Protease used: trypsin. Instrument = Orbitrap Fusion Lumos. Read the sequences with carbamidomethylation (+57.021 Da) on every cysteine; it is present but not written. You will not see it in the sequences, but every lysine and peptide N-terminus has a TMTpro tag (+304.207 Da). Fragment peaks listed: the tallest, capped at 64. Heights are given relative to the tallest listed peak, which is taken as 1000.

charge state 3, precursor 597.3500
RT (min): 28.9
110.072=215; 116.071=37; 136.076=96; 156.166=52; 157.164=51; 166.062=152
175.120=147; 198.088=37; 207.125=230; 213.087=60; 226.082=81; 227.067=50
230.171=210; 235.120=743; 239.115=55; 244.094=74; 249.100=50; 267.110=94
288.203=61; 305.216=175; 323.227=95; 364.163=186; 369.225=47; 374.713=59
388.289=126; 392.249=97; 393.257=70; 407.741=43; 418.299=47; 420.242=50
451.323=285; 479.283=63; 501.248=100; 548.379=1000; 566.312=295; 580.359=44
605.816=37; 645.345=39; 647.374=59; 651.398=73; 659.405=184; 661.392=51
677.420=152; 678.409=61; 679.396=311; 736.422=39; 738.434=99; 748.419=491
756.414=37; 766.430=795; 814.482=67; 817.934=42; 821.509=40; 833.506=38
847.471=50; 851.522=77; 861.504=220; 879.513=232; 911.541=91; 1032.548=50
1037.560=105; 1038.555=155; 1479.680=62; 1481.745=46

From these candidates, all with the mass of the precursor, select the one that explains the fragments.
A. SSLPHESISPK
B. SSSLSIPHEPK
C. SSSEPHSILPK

(B)
The b and y ion matches total 4 for A, 12 for B and 5 for C.

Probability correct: 99%
Interpreted peaks: 548.38 -> y2; 766.43 -> b5; 235.12 -> internal PH; 748.42 -> b5-H2O; 679.40 -> b4; 566.31 -> b3; 451.32 -> y1; 879.51 -> b6; 207.13 -> internal PH-CO; 861.50 -> b6-H2O; 110.07 -> H immonium; 364.16 -> internal PHE; 659.41 -> y3-H2O; 305.22 -> whole tag; 677.42 -> y3; 738.43 -> a5; 392.25 -> b1; 267.11 -> internal HE; 911.54 -> y5; 851.52 -> a6; 814.48 -> y4; 479.28 -> b2; 647.37 -> y9-H2O(2+); 239.12 -> internal HE-CO; 661.39 -> b4-H2O; 249.10 -> internal HE-H2O; 407.74 -> y4(2+)